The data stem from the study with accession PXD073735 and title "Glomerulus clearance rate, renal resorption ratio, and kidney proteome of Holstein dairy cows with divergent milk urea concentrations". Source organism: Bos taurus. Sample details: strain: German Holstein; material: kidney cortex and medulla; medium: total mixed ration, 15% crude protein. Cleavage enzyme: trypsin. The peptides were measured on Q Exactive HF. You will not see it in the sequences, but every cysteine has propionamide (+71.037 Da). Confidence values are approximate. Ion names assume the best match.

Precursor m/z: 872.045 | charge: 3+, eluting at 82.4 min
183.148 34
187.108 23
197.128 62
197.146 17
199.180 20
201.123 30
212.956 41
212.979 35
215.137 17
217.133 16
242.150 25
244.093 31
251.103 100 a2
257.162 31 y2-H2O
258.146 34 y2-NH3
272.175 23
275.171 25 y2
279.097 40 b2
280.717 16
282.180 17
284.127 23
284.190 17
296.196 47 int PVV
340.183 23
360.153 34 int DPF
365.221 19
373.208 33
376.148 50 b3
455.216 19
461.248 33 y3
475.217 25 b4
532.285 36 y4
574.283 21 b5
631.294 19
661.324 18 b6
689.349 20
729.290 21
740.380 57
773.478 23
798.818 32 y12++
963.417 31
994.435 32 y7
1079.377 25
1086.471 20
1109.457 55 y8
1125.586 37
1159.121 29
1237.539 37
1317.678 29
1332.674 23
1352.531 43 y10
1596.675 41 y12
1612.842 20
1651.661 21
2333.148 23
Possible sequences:
* DYPVVSIEDPFDQDDW[+31.9898]EAWQK, high
Formula: C118H160N26O42 | Cleavages seen: 12 of 20 | Source protein: Alpha-enolase (ENO1, Q9XSJ4) | Species: Bos taurus